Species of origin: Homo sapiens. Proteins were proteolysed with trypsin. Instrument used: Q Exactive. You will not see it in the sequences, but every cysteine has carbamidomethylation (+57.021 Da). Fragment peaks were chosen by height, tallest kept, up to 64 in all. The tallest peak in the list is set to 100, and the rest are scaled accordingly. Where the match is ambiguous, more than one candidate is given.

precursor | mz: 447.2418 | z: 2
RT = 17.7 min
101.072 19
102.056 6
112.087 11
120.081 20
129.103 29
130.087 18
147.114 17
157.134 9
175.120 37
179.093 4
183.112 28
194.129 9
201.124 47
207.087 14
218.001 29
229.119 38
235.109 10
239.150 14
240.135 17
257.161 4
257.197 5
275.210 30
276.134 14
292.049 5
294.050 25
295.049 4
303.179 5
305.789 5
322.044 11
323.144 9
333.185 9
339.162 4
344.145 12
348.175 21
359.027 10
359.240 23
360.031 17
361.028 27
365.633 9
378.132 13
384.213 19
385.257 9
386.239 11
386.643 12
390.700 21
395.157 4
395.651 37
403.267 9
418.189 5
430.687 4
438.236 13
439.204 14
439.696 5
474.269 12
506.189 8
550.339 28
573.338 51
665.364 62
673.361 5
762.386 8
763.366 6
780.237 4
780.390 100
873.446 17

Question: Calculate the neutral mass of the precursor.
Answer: 892.469 Da, calculated as (m/z − 1.00728) × 2.

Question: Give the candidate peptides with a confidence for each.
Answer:
* LDDFQKK - almost certain

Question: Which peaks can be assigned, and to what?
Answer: 101.072 -> imm Q | 120.081 -> imm F | 129.103 -> y1-H2O | 130.087 -> y1-NH3 | 147.114 -> y1 | 201.124 -> a2 | 229.119 -> b2 | 257.161 -> int(QK) | 257.197 -> y2-H2O | 275.210 -> y2 | 276.134 -> int(FQ) | 333.185 -> y5 2+ | 344.145 -> b3 | 378.132 -> int(DDF) | 385.257 -> y3-H2O | 386.239 -> y3-NH3 | 390.700 -> y6 2+ | 403.267 -> y3 | 438.236 -> precursor-H2O 2+ | 506.189 -> int(DDFQ) | 550.339 -> y4 | 665.364 -> y5 | 762.386 -> y6-H2O | 763.366 -> y6-NH3 | 780.390 -> y6

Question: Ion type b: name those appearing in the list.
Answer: b2 and b3.